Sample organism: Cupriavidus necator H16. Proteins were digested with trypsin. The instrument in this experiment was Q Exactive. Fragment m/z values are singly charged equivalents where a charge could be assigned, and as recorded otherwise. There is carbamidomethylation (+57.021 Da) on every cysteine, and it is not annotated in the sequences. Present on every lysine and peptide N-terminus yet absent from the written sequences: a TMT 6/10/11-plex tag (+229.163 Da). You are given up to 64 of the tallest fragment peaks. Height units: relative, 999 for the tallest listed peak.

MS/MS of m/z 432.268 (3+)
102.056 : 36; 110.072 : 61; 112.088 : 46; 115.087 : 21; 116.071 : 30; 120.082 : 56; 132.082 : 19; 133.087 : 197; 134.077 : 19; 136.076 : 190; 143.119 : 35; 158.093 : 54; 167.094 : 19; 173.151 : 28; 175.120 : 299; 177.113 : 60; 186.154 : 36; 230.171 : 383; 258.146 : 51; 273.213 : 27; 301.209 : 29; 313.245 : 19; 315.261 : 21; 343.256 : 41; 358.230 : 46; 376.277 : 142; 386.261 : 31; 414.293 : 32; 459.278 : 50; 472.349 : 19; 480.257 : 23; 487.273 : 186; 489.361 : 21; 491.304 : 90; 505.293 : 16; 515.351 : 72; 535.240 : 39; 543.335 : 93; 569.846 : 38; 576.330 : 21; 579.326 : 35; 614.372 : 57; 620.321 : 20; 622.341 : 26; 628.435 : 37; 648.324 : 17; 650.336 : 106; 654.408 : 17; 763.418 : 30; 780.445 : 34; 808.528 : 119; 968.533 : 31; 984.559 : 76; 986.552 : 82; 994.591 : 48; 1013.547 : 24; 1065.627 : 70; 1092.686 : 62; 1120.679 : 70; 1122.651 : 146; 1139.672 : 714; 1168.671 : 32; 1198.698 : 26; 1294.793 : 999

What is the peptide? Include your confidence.
- AGEYLKR (0.98)

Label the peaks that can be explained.
imm. E (102.056); imm. R-NH3 (112.088); imm. Y (136.076); y1-NH3 (158.093); y1 (175.120); cleaved tag (230.171); a1 (273.213); b1 (301.209); b2 (358.230); a3 (459.278); b3 (487.273); y2-NH3 (515.351); a4 (622.341); y3-NH3 (628.435); b4 (650.336); b5 (763.418); y4 (808.528); y6 (994.591); a6 (1092.686); b6 (1120.679); parent (1294.793)